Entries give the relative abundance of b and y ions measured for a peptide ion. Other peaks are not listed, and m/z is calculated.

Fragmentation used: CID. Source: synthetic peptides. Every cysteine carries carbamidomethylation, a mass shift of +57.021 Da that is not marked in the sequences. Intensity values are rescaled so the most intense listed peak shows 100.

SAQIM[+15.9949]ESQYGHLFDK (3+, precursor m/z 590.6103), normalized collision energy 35
205.108 1 y3++
262.140 1 y2
287.135 6 b3
330.179 1 y5++
358.690 2 y6++
400.219 4 b4
409.208 2 y3
440.222 4 y7++
504.251 3 y8++
522.292 2 y4
547.767 11 y9++
612.288 8 y10++
659.351 2 y5
676.297 3 b6
681.311 1 b12++
685.806 59 y11++
716.373 3 y6
742.348 100 y12++
754.846 1 b13++
763.329 2 b7
806.377 83 y13++
812.359 6 b14++
841.896 2 y14++
879.436 3 y7
891.388 1 b8
1007.495 1 y8
1054.451 1 b9
1094.526 1 y9
1111.472 1 b10
1223.569 1 y10
1248.531 1 b11
1370.604 1 y11
1483.689 1 y12

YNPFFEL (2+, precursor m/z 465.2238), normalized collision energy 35
132.102 3 y1
261.145 21 y2
278.114 5 b2
375.166 2 b3
408.213 26 y3
522.235 22 b4
555.281 1 y4
652.334 8 y5
669.303 51 b5
766.377 1 y6
798.346 100 b6

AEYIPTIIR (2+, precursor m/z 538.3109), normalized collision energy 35
175.119 1 y1
201.087 8 b2
288.203 1 y2
300.197 2 y5++
356.739 1 y6++
364.150 23 b3
401.287 1 y3
438.271 5 y7++
477.234 48 b4
502.335 1 y4
502.792 1 y8++
574.287 1 b5
599.388 100 y5
675.335 1 b6
712.472 13 y6
788.419 1 b7
875.535 33 y7
901.503 1 b8
1004.578 1 y8

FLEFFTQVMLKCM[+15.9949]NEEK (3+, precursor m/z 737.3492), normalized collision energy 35
260.124 1 y4++
261.160 6 b2
276.155 1 y2
390.202 3 b3
405.198 1 y3
413.657 1 y6++
477.705 2 y7++
519.241 2 y4
534.247 3 y8++
537.271 3 b4
599.767 3 y9++
649.301 3 y10++
666.276 2 y5
684.339 5 b5
713.330 7 y11++
763.854 11 y12++
785.387 1 b6
826.307 2 y6
837.388 21 y13++
903.425 2 b14++
910.923 34 y14++
913.445 2 b7
954.402 1 y7
967.946 2 b15++
975.444 100 y15++
1012.514 1 b8
1031.986 3 y16++
1032.467 5 b16++
1067.486 1 y8
1143.554 1 b9
1198.526 1 y9
1256.638 1 b10
1297.595 1 y10
1384.733 1 b11
1425.653 1 y11
1526.701 1 y12

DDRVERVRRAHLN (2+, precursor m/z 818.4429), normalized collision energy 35
383.204 1 y3
386.191 1 b6++
387.162 1 b3
433.259 1 y7++
454.241 1 y4
486.231 1 b4
511.310 1 y8++
513.776 1 b8++
575.831 1 y9++
591.826 1 b9++
610.342 3 y5
615.273 3 b5
625.365 1 y10++
627.345 1 b10++
695.874 6 b11++
703.416 35 y11++
752.416 100 b12++
760.929 88 y12++
766.443 1 y6
771.374 7 b6
865.511 1 y7
870.443 1 b7
1021.613 7 y8
1026.544 1 b8
1150.655 1 y9
1182.645 1 b9
1249.724 1 y10
1253.682 1 b10
1405.825 1 y11

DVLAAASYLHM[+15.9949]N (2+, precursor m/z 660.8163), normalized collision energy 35
215.103 10 b2
280.096 12 y2
328.187 24 b3
399.224 34 b4
417.155 81 y3
426.189 2 y7++
461.708 1 y8++
470.261 45 b5
497.227 5 y9++
521.272 2 b10++
530.239 89 y4
541.298 56 b6
553.769 32 y10++
603.303 27 y11++
628.330 60 b7
693.302 62 y5
780.334 100 y6
791.393 38 b8
851.372 90 y7
904.477 89 b9
922.409 79 y8
993.446 36 y9
1041.536 19 b10
1106.530 6 y10
1188.572 9 b11
1205.598 1 y11

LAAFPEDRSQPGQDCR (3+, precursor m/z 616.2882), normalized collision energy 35
175.119 1 y1
185.128 2 b2
225.592 1 y3++
256.166 5 b3
289.621 1 y4++
318.132 1 y5++
335.150 2 y2
366.658 5 y6++
403.234 8 b4
430.688 1 y7++
450.177 1 y3
450.732 1 b8++
474.204 1 y8++
494.248 1 b9++
500.287 1 b5
552.254 2 y9++
558.278 8 b10++
578.235 2 y4
606.804 6 b11++
609.768 2 y10++
635.257 1 y5
635.315 1 b12++
674.289 2 y11++
722.815 100 y12++
732.309 8 y6
744.356 1 b7
756.857 2 b14++
796.350 20 y13++
831.868 49 y14++
836.873 1 b15++
860.368 1 y7
867.387 6 y15++
900.457 1 b8
947.400 1 y8
987.489 1 b9
1103.501 1 y9
1115.548 2 b10

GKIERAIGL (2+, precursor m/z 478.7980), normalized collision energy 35
186.124 30 b2
189.123 10 y2
265.176 1 y5++
292.679 3 b5++
299.208 14 b3
302.207 3 y3
328.198 4 b6++
329.698 1 y6++
373.245 1 y4
384.740 67 b7++
386.240 2 y7++
413.251 18 b8++
428.250 6 b4
450.287 8 y8++
529.346 14 y5
584.352 10 b5
655.389 16 b6
658.388 54 y6
768.473 26 b7
771.472 100 y7
825.494 6 b8

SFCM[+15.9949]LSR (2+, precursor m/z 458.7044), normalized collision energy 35
175.119 9 y1
235.108 21 b2
262.151 16 y2
341.654 41 y5++
375.235 16 y3
395.138 14 b3
415.188 13 y6++
522.270 24 y4
542.174 5 b4
655.258 8 b5
682.301 100 y5
742.290 5 b6
829.370 1 y6

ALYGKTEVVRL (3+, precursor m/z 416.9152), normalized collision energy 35
132.102 1 y1
185.128 8 b2
194.139 1 y3++
243.674 1 y4++
288.203 1 y2
308.195 1 y5++
317.682 1 b6++
348.192 1 b3
358.719 1 y6++
382.203 1 b7++
387.271 1 y3
405.213 1 b4
422.766 1 y7++
431.737 1 b8++
451.277 5 y8++
481.271 1 b9++
486.340 1 y4
532.809 100 y9++
533.308 100 b5
559.322 1 b10++
589.351 1 y10++
615.382 1 y5
634.356 1 b6
716.430 1 y6
763.398 1 b7
844.525 1 y7
862.467 1 b8